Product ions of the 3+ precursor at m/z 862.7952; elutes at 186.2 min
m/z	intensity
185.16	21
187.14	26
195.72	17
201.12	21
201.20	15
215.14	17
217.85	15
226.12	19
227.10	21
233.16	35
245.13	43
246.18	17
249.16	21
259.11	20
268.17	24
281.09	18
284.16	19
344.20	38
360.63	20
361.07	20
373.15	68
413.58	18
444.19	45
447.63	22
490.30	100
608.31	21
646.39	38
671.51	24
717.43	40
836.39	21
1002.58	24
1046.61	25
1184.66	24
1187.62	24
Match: [-17.0265]-QFNAIFRPLITDNGDALAGVPFVK
Posterior probability: 90%
Formula: C121H184N30O33; Error: -0.2 ppm; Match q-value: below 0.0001; From protein: Calcineurin-like phosphoesterase domain-containing protein (CT1595, Q8KC31); Position in protein: 116-139; Measured neutral mass: 2585.364 Da; Residues whose order the peaks leave open: Q1-F2, I5-L17, G19-V20, P21-F22, V23-K24
Annotation: y2 (246.18) | y4 (490.30) | y6 (646.39) | y7 (717.43) | b2 (259.11) | b3 (373.15) | b4 (444.19) | int. VPF (344.20)

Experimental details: Sample origin: Chlorobaculum tepidum TLS. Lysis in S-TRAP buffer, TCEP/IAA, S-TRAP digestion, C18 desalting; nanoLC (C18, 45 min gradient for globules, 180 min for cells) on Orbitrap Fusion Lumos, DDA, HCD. Sample conditions: material: whole cell lysate; time: 20 hours post incubation. Digested with trypsin. Fragmentation technique: HCD.